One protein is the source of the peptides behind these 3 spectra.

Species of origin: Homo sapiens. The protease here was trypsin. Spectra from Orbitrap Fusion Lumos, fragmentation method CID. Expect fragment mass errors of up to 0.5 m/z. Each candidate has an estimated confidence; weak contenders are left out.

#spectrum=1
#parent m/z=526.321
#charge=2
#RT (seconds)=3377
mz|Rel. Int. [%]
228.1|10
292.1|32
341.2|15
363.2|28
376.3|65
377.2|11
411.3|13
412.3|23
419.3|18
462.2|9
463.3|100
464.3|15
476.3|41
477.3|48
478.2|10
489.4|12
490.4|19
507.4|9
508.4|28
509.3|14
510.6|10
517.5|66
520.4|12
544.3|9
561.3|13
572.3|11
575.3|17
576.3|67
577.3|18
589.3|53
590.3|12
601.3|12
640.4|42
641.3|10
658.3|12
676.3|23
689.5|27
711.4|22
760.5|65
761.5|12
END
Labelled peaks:
292.1	b(2)
363.2	b(3)
376.3	y(1)
377.2	y(1) 13C
463.3	y(2)
464.3	y(2) 13C
476.3	b(4)
517.5	p-H2O++
561.3	a(5)
572.3	b(5)-NH3
576.3	y(3)
577.3	y(3) 13C
589.3	b(5)
590.3	b(5) 13C
658.3	b(6)-H2O
676.3	b(6)
689.5	y(4)
760.5	y(5)
761.5	y(5) 13C
What it could be:
* YQALLSK(tmt): confident

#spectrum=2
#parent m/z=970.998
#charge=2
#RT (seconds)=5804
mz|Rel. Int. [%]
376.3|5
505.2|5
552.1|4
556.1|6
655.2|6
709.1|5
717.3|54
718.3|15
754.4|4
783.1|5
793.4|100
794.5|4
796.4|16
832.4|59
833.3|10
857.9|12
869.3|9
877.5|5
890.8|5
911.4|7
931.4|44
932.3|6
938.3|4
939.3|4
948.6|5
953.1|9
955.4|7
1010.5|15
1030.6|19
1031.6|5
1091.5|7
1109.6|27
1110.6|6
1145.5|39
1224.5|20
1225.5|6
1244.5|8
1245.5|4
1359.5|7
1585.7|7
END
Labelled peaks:
376.3	y(1)
505.2	y(2)
717.3	y(4)
718.3	y(4) 13C
793.4	y(12)++
796.4	b(7)
832.4	y(5)
833.3	y(5) 13C
857.9	y(13)++
911.4	b(8)
931.4	y(6)
932.3	y(6) 13C
1010.5	b(9)
1030.6	y(7)
1031.6	y(7) 13C
1091.5	b(10)-H2O
1109.6	b(10)
1110.6	b(10) 13C
1145.5	y(8)
1224.5	b(11)
1225.5	b(11) 13C
1244.5	y(9)
1245.5	y(9) 13C
1585.7	y(12)
What it could be:
* LLEPEDVDVVDPDEK(tmt): confident

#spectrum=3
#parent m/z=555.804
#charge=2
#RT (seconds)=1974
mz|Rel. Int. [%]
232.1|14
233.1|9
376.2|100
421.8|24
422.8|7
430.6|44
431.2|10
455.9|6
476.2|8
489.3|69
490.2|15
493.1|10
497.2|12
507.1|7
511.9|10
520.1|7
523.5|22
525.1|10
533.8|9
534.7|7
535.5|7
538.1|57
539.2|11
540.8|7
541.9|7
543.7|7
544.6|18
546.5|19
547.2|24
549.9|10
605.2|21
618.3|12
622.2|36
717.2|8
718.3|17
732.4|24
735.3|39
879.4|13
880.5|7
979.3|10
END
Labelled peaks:
376.2	y(1)
421.8	y(5)-H2O++
430.6	y(5)++
476.2	b(4)-NH3
489.3	y(2)
490.2	y(2) 13C
493.1	b(4)
605.2	b(5)-NH3
618.3	y(3)
622.2	b(5)
717.2	b(6)-H2O
718.3	b(6)-NH3
732.4	y(4)
735.3	b(6)
What it could be:
* SYQNEIK(tmt): confident

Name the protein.
Nesprin-2 (SYNE2, Q8WXH0).